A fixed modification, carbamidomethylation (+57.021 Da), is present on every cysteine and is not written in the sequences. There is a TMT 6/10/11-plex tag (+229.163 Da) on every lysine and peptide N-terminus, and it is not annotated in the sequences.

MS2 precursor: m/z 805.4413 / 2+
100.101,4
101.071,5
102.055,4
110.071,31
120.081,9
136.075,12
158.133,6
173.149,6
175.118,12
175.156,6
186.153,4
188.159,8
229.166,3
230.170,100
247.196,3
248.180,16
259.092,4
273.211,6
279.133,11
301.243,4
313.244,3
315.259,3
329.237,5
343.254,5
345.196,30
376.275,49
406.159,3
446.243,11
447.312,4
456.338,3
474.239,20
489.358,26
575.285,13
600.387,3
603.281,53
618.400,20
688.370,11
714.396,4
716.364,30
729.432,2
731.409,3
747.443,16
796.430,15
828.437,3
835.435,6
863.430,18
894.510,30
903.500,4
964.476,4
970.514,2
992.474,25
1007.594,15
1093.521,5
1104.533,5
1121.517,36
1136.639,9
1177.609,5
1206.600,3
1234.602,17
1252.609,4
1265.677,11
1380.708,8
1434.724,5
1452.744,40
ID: DEEIFEELK
Confidence: 99%
Mods: only the fixed ones | Elemental formula: C67[13C]8H118N12[15N]2O24 | Monoisotopic mass: 1608.8652 Da | Mass error: +1.7 ppm | Explained intensity: 71% | Backbone bonds with an ion: 8 of 8 | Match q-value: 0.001 | Protein match: ADF-H domain-containing protein (NEMVEDRAFT_v1g236760, A7RYS8) | Protein's organism: Nematostella vectensis | Neutral mass: 1608.868 Da | Residues whose order the peaks leave open: none
What each peak is: 102.055 (imm. E); 120.081 (imm. F); 230.170 (tag ion); 259.092 (EE internal); 345.196 (b1); 376.275 (y1); 406.159 (FEE internal); 446.243 (a2); 474.239 (b2); 489.358 (y2); 575.285 (a3); 600.387 (y3-H2O); 603.281 (b3); 618.400 (y3); 688.370 (a4); 716.364 (b4); 729.432 (y4-H2O); 747.443 (y4); 796.430 (p-H2O 2+); 835.435 (a5); 863.430 (b5); 894.510 (y5); 964.476 (a6); 992.474 (b6); 1007.594 (y6); 1093.521 (a7); 1121.517 (b7); 1136.639 (y7); 1206.600 (a8); 1234.602 (b8); 1265.677 (y8)

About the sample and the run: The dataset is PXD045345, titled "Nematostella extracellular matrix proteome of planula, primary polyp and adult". Species of origin: Nematostella vectensis. Sample details: material: decellularized mesoglea (extracellular matrix). The protease used was trypsin. Instrument for these spectra: Q Exactive.